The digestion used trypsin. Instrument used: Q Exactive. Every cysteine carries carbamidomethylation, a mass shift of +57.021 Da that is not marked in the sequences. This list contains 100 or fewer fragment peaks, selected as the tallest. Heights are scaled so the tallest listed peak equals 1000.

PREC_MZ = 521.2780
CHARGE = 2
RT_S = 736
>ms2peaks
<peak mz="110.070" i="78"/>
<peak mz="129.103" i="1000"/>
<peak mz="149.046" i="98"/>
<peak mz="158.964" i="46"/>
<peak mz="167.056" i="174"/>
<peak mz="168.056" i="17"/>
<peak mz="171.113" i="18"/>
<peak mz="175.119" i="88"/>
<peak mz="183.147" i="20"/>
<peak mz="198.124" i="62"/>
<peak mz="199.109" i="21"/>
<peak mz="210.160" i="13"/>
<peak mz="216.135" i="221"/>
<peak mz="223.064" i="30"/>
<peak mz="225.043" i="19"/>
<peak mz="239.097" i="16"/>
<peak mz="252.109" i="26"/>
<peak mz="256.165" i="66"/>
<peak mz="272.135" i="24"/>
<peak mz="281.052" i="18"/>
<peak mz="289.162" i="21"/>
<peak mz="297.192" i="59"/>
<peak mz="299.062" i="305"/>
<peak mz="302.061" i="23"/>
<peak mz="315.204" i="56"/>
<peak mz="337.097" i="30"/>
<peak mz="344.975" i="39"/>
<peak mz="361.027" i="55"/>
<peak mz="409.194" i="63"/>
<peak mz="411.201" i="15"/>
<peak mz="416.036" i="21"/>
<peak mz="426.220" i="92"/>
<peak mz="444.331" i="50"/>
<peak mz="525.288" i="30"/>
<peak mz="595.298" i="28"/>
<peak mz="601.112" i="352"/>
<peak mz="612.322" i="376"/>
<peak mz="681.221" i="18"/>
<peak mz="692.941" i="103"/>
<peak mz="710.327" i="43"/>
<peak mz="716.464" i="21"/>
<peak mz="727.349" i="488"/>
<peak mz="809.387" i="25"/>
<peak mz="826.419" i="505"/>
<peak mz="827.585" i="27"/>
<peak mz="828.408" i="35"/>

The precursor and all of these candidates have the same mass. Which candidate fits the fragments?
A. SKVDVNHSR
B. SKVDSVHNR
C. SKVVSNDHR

SKVDSVHNR (B). The counts of b and y ions that match are 6 for A, 9 for B and 5 for C.

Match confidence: 99%
Interpreted peaks:
m/z 110.070: H immonium
m/z 175.119: y1
m/z 198.124: b2-18
m/z 199.109: b2-17
m/z 216.135: b2
m/z 252.109: int. HN
m/z 272.135: y2-17
m/z 289.162: y2
m/z 297.192: b3-18
m/z 315.204: b3
m/z 409.194: y3-17
m/z 426.220: y3
m/z 525.288: y4
m/z 595.298: y5-17
m/z 612.322: y5
m/z 710.327: y6-17
m/z 727.349: y6
m/z 809.387: y7-17
m/z 826.419: y7